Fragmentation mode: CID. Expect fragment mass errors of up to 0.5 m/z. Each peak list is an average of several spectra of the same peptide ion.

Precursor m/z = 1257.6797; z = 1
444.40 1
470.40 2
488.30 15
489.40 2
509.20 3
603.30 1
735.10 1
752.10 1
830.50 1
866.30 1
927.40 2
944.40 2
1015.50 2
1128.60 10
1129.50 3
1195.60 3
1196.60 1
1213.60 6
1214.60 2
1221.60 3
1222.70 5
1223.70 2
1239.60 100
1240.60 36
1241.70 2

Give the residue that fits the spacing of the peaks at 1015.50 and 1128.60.
Delta = 113.10; match: leucine or isoleucine (L/I) (residue mass 113.08).

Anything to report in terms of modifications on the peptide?
No.

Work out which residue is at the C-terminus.
R (arginine).

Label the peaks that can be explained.
488.30 y4
1015.50 y9
1128.60 y10
509.20 b5-18
1239.60 precursor-18
489.40 y4 M+1
1129.50 y10 M+1

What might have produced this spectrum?
ELANVQDLTVR - 99%

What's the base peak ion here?
The ion precursor-18 accounts for m/z 1239.60: the whole peptide after loss of water.

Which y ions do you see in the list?
y4, y9 and y10.

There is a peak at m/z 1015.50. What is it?
The signal at m/z 1015.50 is annotated y9: the last 9 residues (ANVQDLTVR), charge 1+.